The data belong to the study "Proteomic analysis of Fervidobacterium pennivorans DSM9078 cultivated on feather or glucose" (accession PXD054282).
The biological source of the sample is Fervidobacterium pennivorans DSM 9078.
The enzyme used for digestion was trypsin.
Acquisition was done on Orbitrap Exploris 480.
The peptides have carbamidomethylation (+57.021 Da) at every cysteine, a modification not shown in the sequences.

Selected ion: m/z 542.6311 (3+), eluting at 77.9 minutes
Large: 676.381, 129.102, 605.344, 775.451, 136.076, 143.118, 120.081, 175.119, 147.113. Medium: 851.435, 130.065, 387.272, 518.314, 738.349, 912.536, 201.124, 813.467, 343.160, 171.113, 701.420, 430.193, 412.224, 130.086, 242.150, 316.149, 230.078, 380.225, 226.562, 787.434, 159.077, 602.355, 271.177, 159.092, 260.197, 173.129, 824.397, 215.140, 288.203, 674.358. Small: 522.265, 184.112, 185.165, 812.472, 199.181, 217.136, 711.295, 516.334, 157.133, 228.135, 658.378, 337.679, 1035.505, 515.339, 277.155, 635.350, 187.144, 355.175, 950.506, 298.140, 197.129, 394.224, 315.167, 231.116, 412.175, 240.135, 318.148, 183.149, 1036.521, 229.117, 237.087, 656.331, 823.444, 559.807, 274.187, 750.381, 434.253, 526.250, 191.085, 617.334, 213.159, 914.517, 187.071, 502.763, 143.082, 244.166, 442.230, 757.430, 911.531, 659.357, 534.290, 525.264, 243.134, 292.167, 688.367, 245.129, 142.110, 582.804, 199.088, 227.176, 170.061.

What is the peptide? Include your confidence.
{"YKELM(ox)GLVASMVLR": "almost certain, 99%"}

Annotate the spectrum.
imm. Y: 136.076
y1: 175.119
y2-NH3: 271.177
y2: 288.203
b2: 292.167
internal LM(ox)G: 318.148
y3: 387.272
b9-NH3^2: 502.763
y4: 518.314
b4: 534.290
y5: 605.344
b5-CH4SO: 617.334
y6-H2O: 658.378
y6-NH3: 659.357
y6: 676.381
b6: 738.349
y7: 775.451
b7-CH4SO: 787.434
a7: 823.444
b7: 851.435
b8: 950.506

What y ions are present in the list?
y1, y2, y3, y4, y5, y6 and y7.

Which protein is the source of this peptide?
Uncharacterized protein, gamma-carboxymuconolactone decarboxylase subunit like protein (Ferpe_0427, H9UAM4), residues 51 to 64.

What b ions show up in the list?
b2, b4, b6, b7 and b8.